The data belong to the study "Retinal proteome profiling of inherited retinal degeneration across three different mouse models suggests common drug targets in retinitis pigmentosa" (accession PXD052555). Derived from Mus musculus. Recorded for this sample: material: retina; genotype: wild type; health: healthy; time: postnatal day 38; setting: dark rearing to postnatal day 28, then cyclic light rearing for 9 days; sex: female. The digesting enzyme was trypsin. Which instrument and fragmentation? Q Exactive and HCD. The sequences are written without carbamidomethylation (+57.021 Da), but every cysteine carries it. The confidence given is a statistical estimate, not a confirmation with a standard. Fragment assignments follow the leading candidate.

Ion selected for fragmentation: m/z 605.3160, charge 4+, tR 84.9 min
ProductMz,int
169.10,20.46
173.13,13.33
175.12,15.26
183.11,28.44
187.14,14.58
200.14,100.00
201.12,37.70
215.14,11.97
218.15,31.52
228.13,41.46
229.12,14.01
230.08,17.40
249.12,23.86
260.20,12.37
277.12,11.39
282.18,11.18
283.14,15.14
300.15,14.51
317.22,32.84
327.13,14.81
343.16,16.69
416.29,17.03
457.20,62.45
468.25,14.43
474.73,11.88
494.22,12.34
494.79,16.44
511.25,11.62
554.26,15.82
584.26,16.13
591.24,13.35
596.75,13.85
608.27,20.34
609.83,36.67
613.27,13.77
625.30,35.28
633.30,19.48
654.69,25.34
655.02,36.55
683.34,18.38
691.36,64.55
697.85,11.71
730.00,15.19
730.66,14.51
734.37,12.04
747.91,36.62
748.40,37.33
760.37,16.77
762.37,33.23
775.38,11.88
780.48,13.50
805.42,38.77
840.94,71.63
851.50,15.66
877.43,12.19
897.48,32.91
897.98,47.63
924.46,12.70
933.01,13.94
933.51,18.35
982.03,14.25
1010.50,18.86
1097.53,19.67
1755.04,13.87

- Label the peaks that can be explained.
  218.15 y2 +AK
317.22 y3 +V
416.29 y4 +V
780.48 y7 +HQV
851.50 y8 +A
494.79 y9^2 +H
609.83 y11^2 +TE
691.36 y12^2 +Y
747.91 y13^2 +I
805.42 y14^2 +D
840.94 y15^2 +A
897.48 y16^2 +I
933.01 y17^2 +A
654.69 y18^3 +P
228.13 b2 +NI
343.16 b3 +D
457.20 b4 +N
554.26 b5 +P
625.30 b6 +A
734.37 b20^3
201.12 y2-NH3
608.27 b6-NH3
200.14 a2
169.10 internal-PA
229.12 internal-ID
230.08 internal-DN
282.18 internal-PAI
283.14 internal-NPA
300.15 internal-IAD
327.13 internal-DNP
468.25 internal-PAIAD
655.02 y18^3 isotope
748.40 y13^2 isotope
897.98 y16^2 isotope
933.51 y17^2 isotope

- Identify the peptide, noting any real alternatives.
  - NIDNPAIADIYTEHAHQVVVAK, confident

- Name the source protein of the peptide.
  WD repeat-containing protein 1 (Wdr1, O88342), residues 44 to 65.

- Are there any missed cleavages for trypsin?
  No missed cleavages.